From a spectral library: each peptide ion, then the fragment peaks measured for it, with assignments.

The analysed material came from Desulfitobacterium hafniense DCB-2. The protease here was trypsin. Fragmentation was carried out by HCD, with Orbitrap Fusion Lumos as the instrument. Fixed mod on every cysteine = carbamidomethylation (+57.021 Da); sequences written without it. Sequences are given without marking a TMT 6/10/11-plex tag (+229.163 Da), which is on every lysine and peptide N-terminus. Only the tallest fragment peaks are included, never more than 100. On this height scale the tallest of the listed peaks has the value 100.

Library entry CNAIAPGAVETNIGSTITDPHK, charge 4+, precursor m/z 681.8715
    [110.072,5] "imm H"
    [141.104,2] "int AP-CO"
    [143.119,3]
    [155.083,17] "int PG"
    [169.099,2] "int AP"
    [178.254,9]
    [187.146,3] "int TI-CO"
    [195.078,2]
    [198.125,4]
    [200.141,5] "int NI-CO"
    [207.126,2] "int PH-CO"
    [210.089,2]
    [213.089,3] "int DP"
    [215.141,3] "int TI"
    [216.100,7] "int TN"
    [226.121,33] "int APG"
    [228.100,7]
    [228.136,4] "int NI"
    [229.120,4] "int VE"
    [230.172,20] "tag ion"
    [235.121,6] "int PH"
    [257.173,15] "y2 2+"
    [284.163,2]
    [288.147,6]
    [297.158,3] "int APGA"
    [297.195,11]
    [305.700,26] "y3 2+"
    [309.122,3]
    [312.158,2]
    [325.190,10] "int PGAV"
    [327.133,5] "int ETN-H2O"
    [331.221,3]
    [341.185,4]
    [344.689,4]
    [345.144,4] "int ETN"
    [359.216,6]
    [362.209,3] "a1"
    [376.279,41] "y1"
    [380.208,3]
    [390.205,5] "b1"
    [413.739,4] "y5 2+"
    [426.239,2]
    [438.203,2]
    [444.306,3]
    [447.317,4]
    [452.266,2]
    [454.234,6] "int PGAVE"
    [472.301,8]
    [475.348,5]
    [476.254,2] "a2"
    [485.255,2]
    [504.248,25] "b2"
    [513.339,18] "y2"
    [520.805,2] "y7 2+"
    [523.324,3]
    [537.272,2]
    [547.291,15] "a3"
    [552.351,2]
    [564.322,2] "y8 2+"
    [575.286,59] "b3"
    [577.285,2]
    [592.833,9] "y9 2+"
    [607.371,2]
    [609.390,2]
    [610.393,100] "y3"
    [625.393,3]
    [631.440,4]
    [635.366,7]
    [649.375,3] "y10 2+"
    [660.376,9] "a4"
    [661.041,12]
    [669.327,3]
    [687.381,2]
    [688.371,55] "b4"
    [718.473,4]
    [725.420,8] "y4"
    [728.493,13]
    [731.413,5] "a5"
    [748.934,3]
    [759.408,77] "b5"
    [803.455,2]
    [826.469,16] "y5"
    [891.558,3]
    [896.511,2]
    [905.517,3]
    [906.018,4]
    [911.995,2]
    [913.485,8] "b7"
    [939.553,5] "y6"
    [956.527,3] "a8"
    [984.521,17] "b8"
    [1040.601,4] "y7"
    [1083.589,3] "b9"
    [1127.633,4] "y8"
    [1184.656,14] "y9"
    [1204.725,3]
    [1205.724,4]
    [1207.731,3]
    [1208.734,4]
    [1297.738,2] "y10"
Est. probability: 0.99

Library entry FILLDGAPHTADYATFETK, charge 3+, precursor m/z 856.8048
    [100.641,4]
    [106.498,5]
    [110.072,14] "imm H"
    [120.082,6] "imm F"
    [136.077,6] "imm Y"
    [141.073,4]
    [141.677,4]
    [146.061,5]
    [149.184,4]
    [149.404,4]
    [157.119,5]
    [159.135,4]
    [160.320,5]
    [161.366,5]
    [166.063,6]
    [169.925,4]
    [171.093,5]
    [174.056,5]
    [175.121,5]
    [176.161,13]
    [177.368,5]
    [178.253,15]
    [188.161,9]
    [199.088,8]
    [201.884,5]
    [207.126,18]
    [211.955,5]
    [213.101,4]
    [219.857,4]
    [226.678,4]
    [230.172,100] "tag ion"
    [230.180,7]
    [234.228,5]
    [235.121,38]
    [238.165,5]
    [247.199,61]
    [254.369,5]
    [273.215,5]
    [287.410,5]
    [289.983,5]
    [307.460,5]
    [349.246,9] "a1"
    [376.279,56] "y1"
    [377.242,18] "b1"
    [412.030,6]
    [420.248,60]
    [433.301,6]
    [477.328,21] "y2"
    [490.327,22] "b2"
    [515.308,15]
    [575.993,5]
    [588.359,8] "y3-H2O"
    [592.346,10]
    [597.354,7] "b9 2+"
    [600.362,6]
    [602.376,51]
    [603.412,30] "b3"
    [606.371,11] "y3"
    [616.263,5]
    [618.328,9]
    [619.331,11]
    [628.391,10]
    [645.341,6]
    [716.497,26] "b4"
    [716.889,6]
    [718.932,5]
    [740.908,8] "b12 2+"
    [741.477,15]
    [753.440,12] "y4"
    [758.434,5]
    [775.424,15]
    [792.452,20]
    [820.951,6]
    [826.956,51]
    [831.525,19] "b5"
    [843.399,5]
    [854.488,20] "y5"
    [861.454,11]
    [878.490,12]
    [888.546,32] "b6"
    [921.495,12]
    [925.525,17] "y6"
    [931.586,9] "a7"
    [959.583,35] "b7"
    [1034.580,14]
    [1035.583,30]
    [1060.556,8]
    [1085.701,7]
    [1089.594,10]
    [1114.403,6]
    [1203.621,8] "y8"
    [1232.657,12]
    [1233.664,18]
    [1376.704,7]
    [1398.283,6]
    [1494.774,16]
    [1495.770,17]
    [1722.896,6]
    [1824.380,6]
    [1902.314,6]
Est. probability: 0.99

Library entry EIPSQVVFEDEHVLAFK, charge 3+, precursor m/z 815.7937
    [101.072,4] "imm Q"
    [110.072,57] "imm H"
    [120.082,13] "imm F"
    [164.120,2]
    [167.083,2]
    [176.161,3]
    [178.253,2]
    [188.161,3]
    [209.141,12] "int HV-CO"
    [216.100,2] "int SQ"
    [219.151,4] "int VF-CO"
    [221.105,8]
    [227.068,2] "int ED-H2O"
    [230.172,35] "tag ion"
    [237.137,10] "int HV"
    [239.116,2] "int EH-CO"
    [245.079,3] "int ED"
    [247.146,4] "int VF"
    [249.100,10] "int EH-H2O"
    [249.126,4] "int FE-CO"
    [267.111,15] "int EH"
    [277.121,6] "int FE"
    [285.181,4]
    [295.143,10] "int PSQ-H2O"
    [313.154,14] "int PSQ"
    [315.169,2] "int SQV"
    [319.692,3]
    [328.206,5]
    [331.221,15] "a1"
    [332.211,4]
    [348.170,3] "int EHV-H2O"
    [350.222,2] "int HVL"
    [359.216,55] "b1"
    [364.129,2] "int DEH-H2O"
    [366.181,6] "int EHV"
    [376.280,35] "y1"
    [382.139,9] "int DEH"
    [383.722,13]
    [392.149,10] "int FED"
    [392.728,5]
    [412.223,12] "int PSQV"
    [442.262,14]
    [444.306,17] "a2"
    [465.177,2]
    [471.299,2]
    [472.302,80] "b2"
    [481.209,3] "int DEHV"
    [483.188,2]
    [491.218,2] "int VFED"
    [491.797,5]
    [493.172,2]
    [511.183,4] "int EDEH"
    [511.292,5] "int PSQVV"
    [521.193,2] "int FEDE"
    [523.349,48] "y2"
    [569.356,3] "b3"
    [594.387,63] "y3"
    [610.253,2]
    [628.393,2] "a4"
    [630.258,5]
    [638.377,11] "b4-H2O"
    [656.388,15] "b4"
    [658.253,6]
    [673.415,5]
    [706.470,2]
    [707.472,100] "y4"
    [729.327,4]
    [738.442,2]
    [756.453,14] "a5"
    [757.322,7]
    [766.437,7] "b5-H2O"
    [783.446,2]
    [784.448,78] "b5"
    [797.416,2]
    [797.918,2]
    [806.423,4]
    [806.542,39] "y5"
    [820.420,8] "b12 2+"
    [855.522,9] "a6"
    [856.391,3]
    [856.458,2]
    [870.457,2]
    [883.517,57] "b6"
    [902.434,3]
    [943.602,9] "y6"
    [954.592,3] "a7"
    [982.587,38] "b7"
    [1031.477,2]
    [1054.635,2] "y7-H2O"
    [1072.646,4] "y7"
    [1101.660,2] "a8"
    [1129.656,9] "b8"
    [1168.538,2]
    [1187.674,4] "y8"
    [1258.700,6] "b9"
    [1316.717,3] "y9"
    [1373.727,17] "b10"
    [1463.786,4] "y10"
    [1474.776,4] "a11"
    [1502.771,18] "b11"
Est. probability: 0.99